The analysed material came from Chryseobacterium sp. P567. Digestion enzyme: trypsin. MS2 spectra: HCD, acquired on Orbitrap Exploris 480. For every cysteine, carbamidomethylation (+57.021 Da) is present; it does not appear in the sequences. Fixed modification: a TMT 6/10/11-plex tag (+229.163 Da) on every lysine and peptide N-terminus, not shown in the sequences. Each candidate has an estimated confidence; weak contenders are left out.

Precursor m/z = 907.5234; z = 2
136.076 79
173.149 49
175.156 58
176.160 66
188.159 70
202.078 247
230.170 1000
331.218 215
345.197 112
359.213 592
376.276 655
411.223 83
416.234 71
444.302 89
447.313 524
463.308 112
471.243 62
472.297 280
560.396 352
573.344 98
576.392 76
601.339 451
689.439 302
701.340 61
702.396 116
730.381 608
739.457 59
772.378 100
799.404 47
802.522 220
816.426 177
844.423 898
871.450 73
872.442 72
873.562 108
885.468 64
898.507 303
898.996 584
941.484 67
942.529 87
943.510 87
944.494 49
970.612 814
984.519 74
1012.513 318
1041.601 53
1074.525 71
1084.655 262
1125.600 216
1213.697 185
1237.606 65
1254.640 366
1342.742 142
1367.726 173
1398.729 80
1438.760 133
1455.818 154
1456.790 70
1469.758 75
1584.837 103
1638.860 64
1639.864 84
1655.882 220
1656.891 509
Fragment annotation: 376.276 y1 | 447.313 y2 | 560.396 y3 | 689.439 y4 | 802.522 y5 | 873.562 y6 | 970.612 y7 | 1084.655 y8 | 1213.697 y9 | 1342.742 y10 | 1455.818 y11 | 359.213 b1 | 472.297 b2 | 601.339 b3 | 730.381 b4 | 844.423 b5 | 941.484 b6 | 1012.513 b7 | 1125.600 b8 | 1254.640 b9 | 1367.726 b10 | 1438.760 b11 | 1237.606 b9-NH3 | 331.218 a1 | 444.302 a2 | 573.344 a3 | 816.426 a5 | 984.519 a7 | 898.507 prec-H2O(2+) | 411.223 PALE internal | 230.170 tag ion
Possible identities:
  ELEENPALEIAK	firm, 99%
Modifications: only the fixed ones; Calculated mass: 1813.0239 Da; Mass error: +4.6 ppm; Cleavages seen: 11 of 11